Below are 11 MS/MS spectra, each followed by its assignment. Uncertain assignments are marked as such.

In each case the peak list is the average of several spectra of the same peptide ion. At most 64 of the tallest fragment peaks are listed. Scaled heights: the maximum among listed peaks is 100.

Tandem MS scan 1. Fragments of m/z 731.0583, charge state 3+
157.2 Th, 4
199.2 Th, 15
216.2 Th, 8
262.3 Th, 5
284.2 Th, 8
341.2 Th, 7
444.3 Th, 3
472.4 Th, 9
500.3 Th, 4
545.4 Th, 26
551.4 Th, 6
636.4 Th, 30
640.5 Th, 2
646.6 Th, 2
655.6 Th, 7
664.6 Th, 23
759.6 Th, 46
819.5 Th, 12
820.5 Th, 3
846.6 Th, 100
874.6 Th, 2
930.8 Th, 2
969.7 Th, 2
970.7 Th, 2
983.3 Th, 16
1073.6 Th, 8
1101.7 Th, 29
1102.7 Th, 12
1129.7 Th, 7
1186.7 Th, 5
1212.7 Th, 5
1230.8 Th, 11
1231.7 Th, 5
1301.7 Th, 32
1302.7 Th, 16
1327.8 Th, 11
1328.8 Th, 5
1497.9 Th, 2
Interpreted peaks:
y5 545.4
y7 759.6
y11 1101.7
y11^2+ 551.4
y12 1230.8
y13 1327.8
y13^2+ 664.6
y19^2+ 983.3
y6-H2O 640.5
y9-H2O 969.7
y12-H2O 1212.7
y13-H2O^2+ 655.6
y18-H2O^2+ 930.8
b6-H2O 636.4
b8-H2O 846.6
b9-H2O^2+ 472.4
b10-NH3 1073.6
b11-H2O 1129.7
b12-H2O 1186.7
b13-H2O 1301.7
a2 199.2
y11 isotope 1102.7
y12 isotope 1231.7
b13-H2O isotope 1302.7
y13 isotope 1328.8
Sequence: EPSPSRPLPEGGDLTLGDLLK [0.90]
Chemical formula: C96H159N25O33 | Calculated monoisotopic mass: 2190.1532 Da

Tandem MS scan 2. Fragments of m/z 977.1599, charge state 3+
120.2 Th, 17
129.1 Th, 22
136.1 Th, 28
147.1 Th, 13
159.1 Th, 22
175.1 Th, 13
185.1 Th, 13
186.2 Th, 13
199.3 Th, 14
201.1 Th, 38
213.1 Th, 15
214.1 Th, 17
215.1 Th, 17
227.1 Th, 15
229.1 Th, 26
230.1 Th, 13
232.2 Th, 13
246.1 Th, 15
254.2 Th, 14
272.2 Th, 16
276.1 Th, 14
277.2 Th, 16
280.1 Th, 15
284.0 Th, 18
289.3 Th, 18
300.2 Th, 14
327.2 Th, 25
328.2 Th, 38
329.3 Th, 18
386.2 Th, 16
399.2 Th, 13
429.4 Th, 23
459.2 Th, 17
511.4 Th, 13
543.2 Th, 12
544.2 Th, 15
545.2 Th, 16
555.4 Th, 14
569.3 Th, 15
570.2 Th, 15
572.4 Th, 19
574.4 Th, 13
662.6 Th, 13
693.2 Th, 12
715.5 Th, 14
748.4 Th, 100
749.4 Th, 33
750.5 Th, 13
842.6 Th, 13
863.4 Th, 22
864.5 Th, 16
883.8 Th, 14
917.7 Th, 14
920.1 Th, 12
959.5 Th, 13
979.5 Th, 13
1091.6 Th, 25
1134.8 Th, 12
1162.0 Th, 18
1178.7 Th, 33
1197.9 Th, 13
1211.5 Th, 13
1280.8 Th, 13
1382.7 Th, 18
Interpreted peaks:
y1 175.1
y2 232.2
y3 289.3
y7 748.4
y8 863.4
y11 1178.7
y13 1382.7
y16^2+ 842.6
b2 229.1
b3 328.2
b4 459.2
b5 572.4
b17^2+ 920.1
y2-H2O 214.1
y3-NH3 272.2
a2 201.1
a3 300.2
y10 or b20^2+ 1091.6
imm(F) 120.2
y7 isotope 749.4
Sequence: DLVMLLFETALLTSGFSLDDPNTFGGR [0.99]
Chemical formula: C132H205N31O42S | Calculated monoisotopic mass: 2928.4579 Da

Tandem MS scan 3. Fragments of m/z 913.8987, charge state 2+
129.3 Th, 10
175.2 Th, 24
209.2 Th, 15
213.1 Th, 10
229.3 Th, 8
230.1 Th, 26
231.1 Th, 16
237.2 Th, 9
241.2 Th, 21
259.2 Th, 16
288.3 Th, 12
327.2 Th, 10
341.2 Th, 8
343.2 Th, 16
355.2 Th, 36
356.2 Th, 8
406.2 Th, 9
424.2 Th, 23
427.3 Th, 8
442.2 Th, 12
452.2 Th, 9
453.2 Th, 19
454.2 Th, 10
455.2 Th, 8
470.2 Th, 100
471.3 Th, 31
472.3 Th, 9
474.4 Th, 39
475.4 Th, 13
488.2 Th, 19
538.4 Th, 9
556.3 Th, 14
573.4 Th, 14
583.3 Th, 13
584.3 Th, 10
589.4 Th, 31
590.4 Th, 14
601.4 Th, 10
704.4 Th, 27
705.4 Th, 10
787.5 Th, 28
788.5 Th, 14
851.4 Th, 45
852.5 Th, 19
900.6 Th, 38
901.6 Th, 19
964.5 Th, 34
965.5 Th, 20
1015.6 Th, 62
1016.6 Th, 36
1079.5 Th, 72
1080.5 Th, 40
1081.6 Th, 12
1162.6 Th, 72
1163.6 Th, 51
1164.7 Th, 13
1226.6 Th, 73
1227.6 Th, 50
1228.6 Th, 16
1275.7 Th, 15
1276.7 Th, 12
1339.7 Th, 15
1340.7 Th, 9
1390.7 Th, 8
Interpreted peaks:
y1 175.2
y2 288.3
y3 474.4
y4 589.4
y5 704.4
y6 851.4
y7 964.5
y8 1079.5
y9 1226.6
y10 1339.7
b2 259.2
b4 488.2
b5 601.4
b2-H2O 241.2
b3-H2O 355.2
b4-H2O 470.2
b5-H2O 583.3
a5 573.4
b4-H2O isotope 471.3
y3 isotope 475.4
y4 isotope 590.4
y5 isotope 705.4
y6 isotope 852.5
y7 isotope 965.5
y8 isotope 1080.5
y9 isotope 1227.6
y10 isotope 1340.7
Sequence: EENDLFDIM(ox)DDWLR [0.99]
Chemical formula: C79H115N19O29S | Calculated monoisotopic mass: 1825.7829 Da

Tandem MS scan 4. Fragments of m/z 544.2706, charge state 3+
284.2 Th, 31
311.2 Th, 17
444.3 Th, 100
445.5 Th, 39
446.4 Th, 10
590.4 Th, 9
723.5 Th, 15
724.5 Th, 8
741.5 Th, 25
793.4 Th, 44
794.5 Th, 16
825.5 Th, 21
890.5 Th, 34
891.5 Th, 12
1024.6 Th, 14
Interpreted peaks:
y4 444.3
y6 793.4
y7 890.5
b9 741.5
b11 1024.6
y5-NH3 590.4
b9-H2O 723.5
b9-H2O isotope 724.5
y6 isotope 794.5
y7 isotope 891.5
Sequence: AKPAAASGSPWYGPDR [0.90]
Chemical formula: C73H107N21O22 | Calculated monoisotopic mass: 1629.7900 Da | Protein's organism: Zea mays

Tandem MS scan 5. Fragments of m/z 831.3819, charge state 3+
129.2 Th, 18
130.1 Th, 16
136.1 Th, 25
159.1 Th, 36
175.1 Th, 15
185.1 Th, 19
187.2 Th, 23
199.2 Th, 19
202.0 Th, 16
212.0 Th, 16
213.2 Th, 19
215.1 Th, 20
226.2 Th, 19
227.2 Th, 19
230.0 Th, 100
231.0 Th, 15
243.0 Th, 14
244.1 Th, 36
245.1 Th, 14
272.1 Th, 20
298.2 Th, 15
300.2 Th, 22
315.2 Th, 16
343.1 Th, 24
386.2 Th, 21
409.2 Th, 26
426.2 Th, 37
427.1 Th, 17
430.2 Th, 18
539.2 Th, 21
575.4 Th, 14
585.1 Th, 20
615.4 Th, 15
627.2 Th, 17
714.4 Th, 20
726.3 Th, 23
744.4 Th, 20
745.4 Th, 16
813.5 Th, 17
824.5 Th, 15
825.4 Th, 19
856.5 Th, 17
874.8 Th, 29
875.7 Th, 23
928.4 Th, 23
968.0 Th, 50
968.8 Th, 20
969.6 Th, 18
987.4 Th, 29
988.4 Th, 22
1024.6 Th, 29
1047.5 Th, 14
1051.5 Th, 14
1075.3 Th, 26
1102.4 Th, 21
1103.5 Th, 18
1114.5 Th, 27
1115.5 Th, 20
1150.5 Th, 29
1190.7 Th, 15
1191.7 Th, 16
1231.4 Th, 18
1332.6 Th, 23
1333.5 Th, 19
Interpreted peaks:
y2 244.1
y3 315.2
y4 430.2
y6 615.4
y10 987.4
y11 1102.4
y12 1231.4
y13 1332.6
y16^2+ 824.5
y19^2+ 1024.6
y20^2+ 1075.3
b9 1047.5
y2-H2O 226.2
y3-NH3 298.2
b6-H2O or y7-H2O 726.3
y7 or b6 744.4
y17^2+ or b16^2+ 874.8
y18^2+ or b18^2+ 968.0
precursor-H2O^3+ 825.4
imm(W) 159.1
y10 isotope 988.4
y11 isotope 1103.5
y13 isotope 1333.5
Sequence: DN(deam)LTLWTSDLTEDGADEGKDAPK [0.99]
Chemical formula: C105H162N26O44 | Calculated monoisotopic mass: 2491.1238 Da

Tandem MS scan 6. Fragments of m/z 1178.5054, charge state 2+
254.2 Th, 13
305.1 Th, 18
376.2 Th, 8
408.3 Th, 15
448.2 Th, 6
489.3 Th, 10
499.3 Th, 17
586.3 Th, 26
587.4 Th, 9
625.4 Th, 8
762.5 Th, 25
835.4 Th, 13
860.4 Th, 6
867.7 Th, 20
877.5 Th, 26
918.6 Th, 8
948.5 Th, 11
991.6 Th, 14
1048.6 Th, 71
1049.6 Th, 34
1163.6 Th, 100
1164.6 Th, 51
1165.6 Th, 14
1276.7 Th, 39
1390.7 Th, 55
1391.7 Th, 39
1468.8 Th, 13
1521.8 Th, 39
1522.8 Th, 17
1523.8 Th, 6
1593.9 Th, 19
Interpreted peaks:
y7 762.5
y9 991.6
y10 1048.6
y11 1163.6
y12 1276.7
y13 1390.7
y14 1521.8
b8 835.4
b18^2+ 918.6
b5-H2O 499.3
b6-H2O 586.3
b9-H2O 948.5
a5 489.3
b6-H2O isotope 587.4
y10 isotope 1049.6
y11 isotope 1164.6
y13 isotope 1391.7
y14 isotope 1522.8
Sequence: EGIC(cam)GSC(cam)AMNIDGDNGLAC(cam)LTK [0.90]
Chemical formula: C92H154N28O36S4 | Calculated monoisotopic mass: 2354.9963 Da

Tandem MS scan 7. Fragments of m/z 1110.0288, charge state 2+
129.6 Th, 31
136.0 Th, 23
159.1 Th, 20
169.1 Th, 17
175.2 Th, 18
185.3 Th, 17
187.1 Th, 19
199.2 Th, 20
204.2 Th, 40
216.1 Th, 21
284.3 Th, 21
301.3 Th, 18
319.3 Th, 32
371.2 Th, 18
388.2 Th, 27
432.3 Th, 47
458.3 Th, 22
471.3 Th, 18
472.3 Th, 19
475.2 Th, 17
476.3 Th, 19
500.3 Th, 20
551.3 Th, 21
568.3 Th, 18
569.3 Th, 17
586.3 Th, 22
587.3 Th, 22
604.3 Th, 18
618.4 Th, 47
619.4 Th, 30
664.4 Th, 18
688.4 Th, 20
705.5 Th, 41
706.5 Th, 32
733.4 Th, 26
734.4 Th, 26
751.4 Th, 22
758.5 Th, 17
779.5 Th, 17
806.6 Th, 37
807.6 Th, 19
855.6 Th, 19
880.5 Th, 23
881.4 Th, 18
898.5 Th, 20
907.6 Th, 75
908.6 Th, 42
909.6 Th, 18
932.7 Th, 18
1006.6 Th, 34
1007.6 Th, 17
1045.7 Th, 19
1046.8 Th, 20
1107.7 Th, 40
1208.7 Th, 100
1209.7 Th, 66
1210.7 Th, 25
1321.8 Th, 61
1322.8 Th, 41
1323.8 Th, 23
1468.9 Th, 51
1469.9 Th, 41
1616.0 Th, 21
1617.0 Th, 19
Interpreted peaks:
y2 204.2
y3 319.3
y4 432.3
y5 618.4
y6 705.5
y7 806.6
y8 907.6
y9 1006.6
y10 1107.7
y11 1208.7
y12 1321.8
y13 1468.9
y14 1616.0
b5 476.3
b6 604.3
b7 751.4
b8 898.5
y3-H2O 301.3
y6-NH3 688.4
b2-H2O 199.2
b4-H2O 371.2
b5-H2O 458.3
b6-H2O 586.3
b6-NH3 587.3
b7-H2O 733.4
b8-H2O 880.5
imm(W) 159.1
y7 isotope 807.6
y8 isotope 908.6
y9 isotope 1007.6
y11 isotope 1209.7
y12 isotope 1322.8
y13 isotope 1469.9
y14 isotope 1617.0
Sequence: DTN(deam)GSQFFITTVTTSWLDGK [0.60]; or DTNGSQ(deam)FFITTVTTSWLDGK [0.40]

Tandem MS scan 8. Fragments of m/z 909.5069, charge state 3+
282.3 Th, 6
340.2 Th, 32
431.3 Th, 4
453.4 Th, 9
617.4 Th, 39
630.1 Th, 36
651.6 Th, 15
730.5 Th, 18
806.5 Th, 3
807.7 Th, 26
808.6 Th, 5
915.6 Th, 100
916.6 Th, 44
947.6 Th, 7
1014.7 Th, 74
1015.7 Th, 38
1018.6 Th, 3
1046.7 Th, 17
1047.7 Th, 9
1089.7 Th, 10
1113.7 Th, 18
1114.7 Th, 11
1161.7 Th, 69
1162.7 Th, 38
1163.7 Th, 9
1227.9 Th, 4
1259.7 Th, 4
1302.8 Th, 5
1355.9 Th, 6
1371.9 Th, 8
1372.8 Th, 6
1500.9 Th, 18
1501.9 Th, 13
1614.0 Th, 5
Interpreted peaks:
y7 915.6
y8 1014.7
y9 1113.7
y11 1355.9
b9 947.6
b10 1046.7
b11 1161.7
b12^2+ 630.1
b13 1371.9
b14 1500.9
b15 1614.0
b15^2+ 807.7
y3-NH3 431.3
a10 1018.6
y7 isotope 916.6
y8 isotope 1015.7
b10 isotope 1047.7
y9 isotope 1114.7
b11 isotope 1162.7
b13 isotope 1372.8
b14 isotope 1501.9
Sequence: AQLVVIAHDVDPIELVVWLPALC(cam)R [0.90]
Chemical formula: C126H204N32O33S | Calculated monoisotopic mass: 2725.4989 Da

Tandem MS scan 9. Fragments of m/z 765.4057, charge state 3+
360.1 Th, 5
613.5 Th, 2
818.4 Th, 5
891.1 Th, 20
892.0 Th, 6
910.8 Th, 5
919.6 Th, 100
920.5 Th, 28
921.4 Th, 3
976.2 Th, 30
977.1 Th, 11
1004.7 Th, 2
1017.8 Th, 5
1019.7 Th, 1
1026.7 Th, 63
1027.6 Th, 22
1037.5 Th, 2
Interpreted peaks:
y8 1037.5
y14^2+ 891.1
y15^2+ 919.6
y16^2+ 976.2
y17^2+ 1026.7
y17-H2O^2+ 1017.8
Sequence: EITLGFVDLLRDDFIEKDR [0.90]
Chemical formula: C103H164N26O33 | Calculated monoisotopic mass: 2293.1954 Da | Protein's organism: Zea mays

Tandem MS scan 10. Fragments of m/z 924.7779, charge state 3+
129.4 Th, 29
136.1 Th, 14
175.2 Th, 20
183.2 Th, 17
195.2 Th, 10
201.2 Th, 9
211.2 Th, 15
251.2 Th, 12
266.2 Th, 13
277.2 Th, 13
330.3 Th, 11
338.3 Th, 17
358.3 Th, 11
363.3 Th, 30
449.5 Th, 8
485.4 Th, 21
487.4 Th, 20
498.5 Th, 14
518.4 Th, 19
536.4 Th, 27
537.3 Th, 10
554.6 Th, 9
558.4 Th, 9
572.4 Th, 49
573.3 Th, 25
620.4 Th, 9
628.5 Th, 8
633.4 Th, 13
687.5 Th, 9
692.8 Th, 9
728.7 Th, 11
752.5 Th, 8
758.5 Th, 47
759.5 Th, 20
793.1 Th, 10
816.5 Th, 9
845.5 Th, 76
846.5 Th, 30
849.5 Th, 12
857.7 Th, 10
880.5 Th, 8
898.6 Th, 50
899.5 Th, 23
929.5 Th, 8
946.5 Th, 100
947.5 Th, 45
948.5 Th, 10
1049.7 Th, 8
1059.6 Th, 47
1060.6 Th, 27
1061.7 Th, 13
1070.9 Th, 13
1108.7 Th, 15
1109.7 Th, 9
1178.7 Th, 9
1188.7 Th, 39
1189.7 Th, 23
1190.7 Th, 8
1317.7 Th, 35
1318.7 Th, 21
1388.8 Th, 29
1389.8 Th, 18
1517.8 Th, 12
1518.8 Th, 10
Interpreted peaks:
y1 175.2
y2 338.3
y3 485.4
y4 572.4
y5 758.5
y6 845.5
y7 946.5
y8 1059.6
y9 1188.7
y10 1317.7
y11 1388.8
y12 1517.8
y18^2+ 1070.9
b4 536.4
b5 633.4
b8 898.6
b9^2+ 498.5
b10 1108.7
b11^2+ 628.5
b12^2+ 692.8
b13^2+ 728.7
b14^2+ 793.1
b15^2+ 857.7
b4-H2O 518.4
a2 251.2
b8-H2O or y14-H2O^2+ 880.5
imm(Y) 136.1
b4 isotope 537.3
y6 isotope 846.5
b8 isotope 899.5
y7 isotope 947.5
y8 isotope 1060.6
b10 isotope 1109.7
y9 isotope 1189.7
y10 isotope 1318.7
y11 isotope 1389.8
y12 isotope 1518.8
Sequence: DYKEPPPAPLFEAEELTSWSFYR [0.99]
Chemical formula: C131H182N28O39 | Calculated monoisotopic mass: 2771.3119 Da | Protein's organism: Zea mays

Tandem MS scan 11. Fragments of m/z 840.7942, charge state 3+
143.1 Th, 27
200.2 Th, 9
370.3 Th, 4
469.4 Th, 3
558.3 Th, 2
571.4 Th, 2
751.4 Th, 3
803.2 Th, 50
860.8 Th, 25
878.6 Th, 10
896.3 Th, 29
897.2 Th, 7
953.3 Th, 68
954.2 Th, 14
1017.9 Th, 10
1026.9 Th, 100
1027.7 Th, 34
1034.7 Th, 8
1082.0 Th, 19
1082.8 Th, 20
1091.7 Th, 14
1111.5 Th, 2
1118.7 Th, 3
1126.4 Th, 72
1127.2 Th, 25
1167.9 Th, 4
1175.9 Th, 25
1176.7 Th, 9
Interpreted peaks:
y8 878.6
y9 1034.7
y14^2+ 803.2
y15^2+ 860.8
y16^2+ 896.3
y17^2+ 953.3
y18^2+ 1026.9
y20^2+ 1126.4
y20^3+ 751.4
y21^2+ 1175.9
b5 469.4
y3-NH3 370.3
a2 143.1
y19-H2O^2+ or y19-NH3^2+ 1082.0
Sequence: AVVAQFNADQLLTDRPHVSALVR [0.90]
Chemical formula: C111H182N34O33 | Calculated monoisotopic mass: 2519.3609 Da

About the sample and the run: The sample was prepared from Zea mays. Which fragmentation method? HCD. Fragment tolerance: 0.5 m/z.